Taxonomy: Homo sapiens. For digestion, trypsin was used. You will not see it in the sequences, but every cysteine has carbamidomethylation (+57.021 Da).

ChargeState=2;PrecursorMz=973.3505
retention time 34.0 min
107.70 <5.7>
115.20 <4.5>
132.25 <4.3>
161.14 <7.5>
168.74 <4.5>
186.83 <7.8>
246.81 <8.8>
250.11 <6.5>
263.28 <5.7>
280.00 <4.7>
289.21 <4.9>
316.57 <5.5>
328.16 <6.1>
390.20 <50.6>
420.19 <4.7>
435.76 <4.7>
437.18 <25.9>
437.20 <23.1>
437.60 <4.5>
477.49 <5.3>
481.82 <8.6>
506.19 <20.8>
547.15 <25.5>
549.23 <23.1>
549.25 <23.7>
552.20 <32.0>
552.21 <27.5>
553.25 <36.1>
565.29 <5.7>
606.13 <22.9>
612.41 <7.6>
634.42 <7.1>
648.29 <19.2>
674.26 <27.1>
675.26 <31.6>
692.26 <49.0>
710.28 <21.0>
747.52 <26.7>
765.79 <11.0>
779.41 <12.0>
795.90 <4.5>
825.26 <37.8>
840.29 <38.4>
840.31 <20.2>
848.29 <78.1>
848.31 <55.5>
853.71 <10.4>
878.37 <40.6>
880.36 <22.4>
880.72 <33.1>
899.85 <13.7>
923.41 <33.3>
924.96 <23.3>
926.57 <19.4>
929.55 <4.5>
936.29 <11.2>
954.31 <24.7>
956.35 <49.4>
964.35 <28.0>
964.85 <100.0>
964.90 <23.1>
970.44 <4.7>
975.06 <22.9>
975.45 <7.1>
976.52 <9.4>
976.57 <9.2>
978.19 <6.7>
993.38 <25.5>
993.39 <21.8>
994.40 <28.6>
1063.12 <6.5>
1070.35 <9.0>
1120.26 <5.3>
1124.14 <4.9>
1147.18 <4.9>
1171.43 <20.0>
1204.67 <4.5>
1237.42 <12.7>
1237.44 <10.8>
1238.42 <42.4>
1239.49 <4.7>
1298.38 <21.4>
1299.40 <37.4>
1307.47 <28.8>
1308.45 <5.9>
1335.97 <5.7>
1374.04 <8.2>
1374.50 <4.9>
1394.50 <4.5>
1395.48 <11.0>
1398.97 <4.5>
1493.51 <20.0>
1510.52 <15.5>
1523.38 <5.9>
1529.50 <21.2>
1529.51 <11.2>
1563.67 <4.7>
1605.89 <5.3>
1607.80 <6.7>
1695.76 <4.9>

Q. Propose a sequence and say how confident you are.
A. SYWDSAY(+79.97)DDDVMENR (prob. 0.99)

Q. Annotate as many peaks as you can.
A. 437.18 is b3, 549.25 is y4, 552.21 is b4, 692.26 is b6-H2O, 710.28 is b6, 848.31 is y13^2+, 878.37 is y7, 964.35 is prec-H2O^2+, 964.85 is prec-NH3^2+, 993.39 is y8, 1298.38 is b10, 1307.47 is y10, 1394.50 is y11

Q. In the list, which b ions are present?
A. b3, b4, b6 and b10.